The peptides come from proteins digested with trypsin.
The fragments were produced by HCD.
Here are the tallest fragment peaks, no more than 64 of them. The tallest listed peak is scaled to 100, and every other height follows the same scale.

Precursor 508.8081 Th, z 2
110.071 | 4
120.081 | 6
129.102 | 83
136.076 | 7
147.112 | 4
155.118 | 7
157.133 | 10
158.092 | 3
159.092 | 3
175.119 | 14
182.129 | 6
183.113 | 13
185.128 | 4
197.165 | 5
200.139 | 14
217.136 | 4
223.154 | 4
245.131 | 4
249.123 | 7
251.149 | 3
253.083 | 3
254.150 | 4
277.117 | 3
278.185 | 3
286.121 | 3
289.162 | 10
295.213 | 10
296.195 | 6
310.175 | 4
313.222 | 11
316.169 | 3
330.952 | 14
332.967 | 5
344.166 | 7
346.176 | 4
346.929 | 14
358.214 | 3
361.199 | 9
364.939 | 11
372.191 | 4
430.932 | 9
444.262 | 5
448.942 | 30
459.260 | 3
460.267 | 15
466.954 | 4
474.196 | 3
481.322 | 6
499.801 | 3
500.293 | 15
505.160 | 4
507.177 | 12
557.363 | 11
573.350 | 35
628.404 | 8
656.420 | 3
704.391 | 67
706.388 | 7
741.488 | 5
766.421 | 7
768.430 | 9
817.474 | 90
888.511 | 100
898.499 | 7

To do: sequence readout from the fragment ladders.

The precursor at m/z 508.8081 with charge 2+ has a neutral mass of 1015.602 Da.

The y ladder begins at 19.018 (water plus a proton) and is read from the C-terminus:
y1 175.119: +156.101 = R
y2 361.199: +186.080 = W
y3 460.267: +99.068 = V
y4 573.350: +113.083 = L/I
y5 704.391: +131.041 = M
y6 817.474: +113.083 = L/I
y7 888.511: +71.037 = A
Going from the last y ion to the whole peptide (MH+): 128.10 = K

b series, N-terminal residue first, counted from a proton (1.007):
b2 200.139: +199.132 = possibly A + K (order not shown)
b3 313.222: +113.083 = L/I
b4 444.262: +131.040 = M
b6 656.420: +212.158 = possibly L/I + V (order not shown)
What remains between the final b ion and the whole peptide (MH+, less water)? 342.18 = possibly R + W (order not shown)

The matched sequence, KAIMLVWR, has a theoretical mass of 1015.600 Da. Caveat: nothing in these steps tells L from I.

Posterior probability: 99%
Explained peaks: 157.133 -> int AI-CO | 158.092 -> y1-NH3 | 159.092 -> immonium W | 175.119 -> y1 | 182.129 -> b2-H2O | 183.113 -> b2-NH3 | 185.128 -> int AI | 200.139 -> b2 | 217.136 -> int IM-CO | 245.131 -> int IM | 295.213 -> b3-H2O | 296.195 -> b3-NH3 | 313.222 -> b3 | 316.169 -> int AIM | 358.214 -> int IML | 361.199 -> y2 | 444.262 -> b4 | 460.267 -> y3 | 499.801 -> prec-H2O²⁺ | 500.293 -> prec-NH3²⁺ | 573.350 -> y4 | 656.420 -> b6 | 704.391 -> y5 | 817.474 -> y6 | 888.511 -> y7